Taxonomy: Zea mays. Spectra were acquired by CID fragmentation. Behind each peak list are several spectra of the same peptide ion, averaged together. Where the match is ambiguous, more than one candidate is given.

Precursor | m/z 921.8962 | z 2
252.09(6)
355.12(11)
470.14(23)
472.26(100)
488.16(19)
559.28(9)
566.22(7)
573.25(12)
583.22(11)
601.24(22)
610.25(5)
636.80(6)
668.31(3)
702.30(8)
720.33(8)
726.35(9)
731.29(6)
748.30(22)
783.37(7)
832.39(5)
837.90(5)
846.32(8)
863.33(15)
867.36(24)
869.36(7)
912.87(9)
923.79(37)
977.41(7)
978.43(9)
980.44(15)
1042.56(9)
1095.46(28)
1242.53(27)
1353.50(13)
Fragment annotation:
mz,ion
720.33,y(5)
867.36,y(6)
980.44,y(7)
1095.46,y(8)
1242.53,y(9)
488.16,b(4)
601.24,b(5)
748.30,b(6)
863.33,b(7)
1353.50,b(11)
472.26,y(3)-H2O
702.30,y(5)-H2O
355.12,b(3)-H2O
470.14,b(4)-H2O
583.22,b(5)-H2O
731.29,b(6)-NH3
573.25,a(5)
912.87,p-H2O^2
Candidate: EENDLFDIM(+15.99)DDW(+15.99)LR (99%)
PTMs: oxidation on M9 and oxidation on W12
Molecular formula: C79H115N19O30S
Cleavages seen: 7 of 13
Order taken from the database: E1-D4, W12-R14